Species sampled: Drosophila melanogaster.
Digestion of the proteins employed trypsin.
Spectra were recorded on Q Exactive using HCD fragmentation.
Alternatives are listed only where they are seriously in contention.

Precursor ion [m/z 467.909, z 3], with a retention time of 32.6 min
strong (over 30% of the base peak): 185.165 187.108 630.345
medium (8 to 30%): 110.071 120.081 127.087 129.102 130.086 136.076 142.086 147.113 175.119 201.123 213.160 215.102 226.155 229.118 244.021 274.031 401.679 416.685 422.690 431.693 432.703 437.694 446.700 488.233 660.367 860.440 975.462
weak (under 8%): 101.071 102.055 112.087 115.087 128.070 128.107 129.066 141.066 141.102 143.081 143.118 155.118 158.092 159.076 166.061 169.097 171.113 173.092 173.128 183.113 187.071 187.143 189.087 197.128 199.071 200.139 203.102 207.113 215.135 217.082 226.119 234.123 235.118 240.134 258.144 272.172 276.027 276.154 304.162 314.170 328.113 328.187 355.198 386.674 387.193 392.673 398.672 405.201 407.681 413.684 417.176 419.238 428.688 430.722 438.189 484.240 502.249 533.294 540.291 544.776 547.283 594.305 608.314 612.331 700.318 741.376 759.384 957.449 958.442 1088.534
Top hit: DVVIDTEPKEEK
Estimated confidence: 99%
PTMs: none | Chemical formula: C60H100N14O24 | Monoisotopic mass: 1400.7035 Da | Share of listed intensity explained: 40% | Source protein: Protein FRG1 homolog (FRG1, Q9VWA8) | Protein positions: 192-203 | Species: Drosophila melanogaster
Assignments:
102.055	imm. E
129.102	y1-H2O
130.086	y1-NH3
147.113	y1
187.108	a2
203.102	y3++
215.102	b2
258.144	y2-H2O
276.154	y2
314.170	b3
328.187	internal VID
355.198	internal EPK
405.201	y3
430.722	y7++
484.240	internal EPKE
488.233	y8++
533.294	y4
544.776	y9++
594.305	y10++
612.331	y5-H2O
630.345	y5
741.376	y6-H2O
759.384	y6
860.440	y7
957.449	y8-H2O
958.442	y8-NH3
975.462	y8
1088.534	y9